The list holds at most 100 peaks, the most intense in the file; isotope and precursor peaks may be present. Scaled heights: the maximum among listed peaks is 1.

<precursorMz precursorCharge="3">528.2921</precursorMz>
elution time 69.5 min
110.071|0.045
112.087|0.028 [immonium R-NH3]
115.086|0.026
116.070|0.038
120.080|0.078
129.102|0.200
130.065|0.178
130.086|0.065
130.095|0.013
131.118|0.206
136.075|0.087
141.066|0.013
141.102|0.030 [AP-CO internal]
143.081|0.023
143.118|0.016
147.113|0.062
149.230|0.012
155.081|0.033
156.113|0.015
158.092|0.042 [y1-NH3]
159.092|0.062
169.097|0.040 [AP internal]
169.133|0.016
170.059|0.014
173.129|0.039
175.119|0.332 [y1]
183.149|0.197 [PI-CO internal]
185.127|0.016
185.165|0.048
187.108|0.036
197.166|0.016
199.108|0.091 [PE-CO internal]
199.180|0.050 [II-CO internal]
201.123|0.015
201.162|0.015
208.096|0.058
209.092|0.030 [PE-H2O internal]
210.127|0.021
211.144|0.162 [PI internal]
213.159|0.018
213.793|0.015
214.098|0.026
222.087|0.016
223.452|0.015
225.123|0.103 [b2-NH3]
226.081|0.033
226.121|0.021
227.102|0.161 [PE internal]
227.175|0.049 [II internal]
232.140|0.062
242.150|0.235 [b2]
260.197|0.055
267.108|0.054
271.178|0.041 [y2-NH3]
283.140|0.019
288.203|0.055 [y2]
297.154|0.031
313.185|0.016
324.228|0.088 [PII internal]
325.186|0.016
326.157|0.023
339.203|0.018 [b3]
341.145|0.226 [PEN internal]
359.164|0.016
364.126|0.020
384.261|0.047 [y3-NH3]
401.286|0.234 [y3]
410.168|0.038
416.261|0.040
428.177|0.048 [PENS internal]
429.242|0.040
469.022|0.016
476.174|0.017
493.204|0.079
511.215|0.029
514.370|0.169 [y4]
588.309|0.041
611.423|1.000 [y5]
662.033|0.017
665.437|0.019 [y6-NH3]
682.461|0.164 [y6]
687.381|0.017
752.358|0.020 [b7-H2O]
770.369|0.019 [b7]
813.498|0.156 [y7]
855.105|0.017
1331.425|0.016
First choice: LQPENSTMAPIILR
Conf.: 99%
Mods: none
Precursor mass error: -0.2 ppm
Cleavages seen: 9 of 13
From protein: LexA repressor (lexA, A0A0B6ALX5)
Residues: 176-189
Taxon: Priestia megaterium
Observed mass: 1581.854 Da
Order not fixed by the main ion series: L1-Q2, E4-T7

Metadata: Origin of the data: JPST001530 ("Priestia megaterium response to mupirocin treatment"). The sample is from Priestia megaterium NBRC 15308 = ATCC 14581. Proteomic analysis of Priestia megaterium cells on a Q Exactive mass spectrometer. Recorded for this sample: strain: NBRC 15308 (ATCC 14581). Digestion was done with trypsin. For these measurements the instrument was Q Exactive.